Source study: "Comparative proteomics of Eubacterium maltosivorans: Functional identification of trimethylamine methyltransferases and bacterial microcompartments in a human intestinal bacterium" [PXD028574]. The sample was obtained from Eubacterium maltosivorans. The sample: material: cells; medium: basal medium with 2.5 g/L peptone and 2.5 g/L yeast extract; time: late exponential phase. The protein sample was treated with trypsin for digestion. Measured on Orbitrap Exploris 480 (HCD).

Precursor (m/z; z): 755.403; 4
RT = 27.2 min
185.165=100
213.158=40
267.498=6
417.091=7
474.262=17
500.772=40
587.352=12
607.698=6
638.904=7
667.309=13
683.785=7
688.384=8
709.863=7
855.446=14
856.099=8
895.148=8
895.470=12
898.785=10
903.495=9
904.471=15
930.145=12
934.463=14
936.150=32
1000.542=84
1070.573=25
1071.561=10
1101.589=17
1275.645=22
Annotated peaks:
ion	m/z
y4	474.262
y5 +I	587.352
y9	903.495
y10 +P	1000.542
y10^2+	500.772
y11 +T	1101.589
y12 +C[+71.0371]	1275.645
y20^2+	1070.573
y24^3+	855.446
y26^3+ +LE	936.150
b2 +LV	213.158
a2	185.165
Top candidate: LVLETGEHPAVLKDQIC[+71.0371]TPGGTTIEAVR (40%)
Precursor neutral mass: 3017.583 Da